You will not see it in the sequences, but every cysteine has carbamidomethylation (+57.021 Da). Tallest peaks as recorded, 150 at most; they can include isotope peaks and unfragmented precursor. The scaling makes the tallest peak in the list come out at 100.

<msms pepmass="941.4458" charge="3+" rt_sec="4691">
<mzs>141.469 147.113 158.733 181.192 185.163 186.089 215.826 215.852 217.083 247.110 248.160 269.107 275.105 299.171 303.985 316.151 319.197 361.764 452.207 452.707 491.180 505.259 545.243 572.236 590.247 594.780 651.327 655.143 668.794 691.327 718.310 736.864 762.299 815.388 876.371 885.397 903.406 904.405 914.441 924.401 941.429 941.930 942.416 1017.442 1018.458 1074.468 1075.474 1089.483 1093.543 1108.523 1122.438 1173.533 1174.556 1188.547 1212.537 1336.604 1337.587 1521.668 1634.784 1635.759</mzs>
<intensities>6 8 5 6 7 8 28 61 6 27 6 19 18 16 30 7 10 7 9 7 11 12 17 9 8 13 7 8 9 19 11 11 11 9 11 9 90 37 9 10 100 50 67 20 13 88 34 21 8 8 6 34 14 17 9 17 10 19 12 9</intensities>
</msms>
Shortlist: not identified
Neutral mass: 2821.316 Da

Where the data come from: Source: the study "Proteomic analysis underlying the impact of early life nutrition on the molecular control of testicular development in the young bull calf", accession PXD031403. The sample was taken from Bos taurus. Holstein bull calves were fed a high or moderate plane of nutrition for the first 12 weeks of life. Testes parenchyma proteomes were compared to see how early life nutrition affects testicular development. Sample details: material: testes parenchyma. Digestion protease: trypsin. Fragmentation: HCD; instrument: Q Exactive.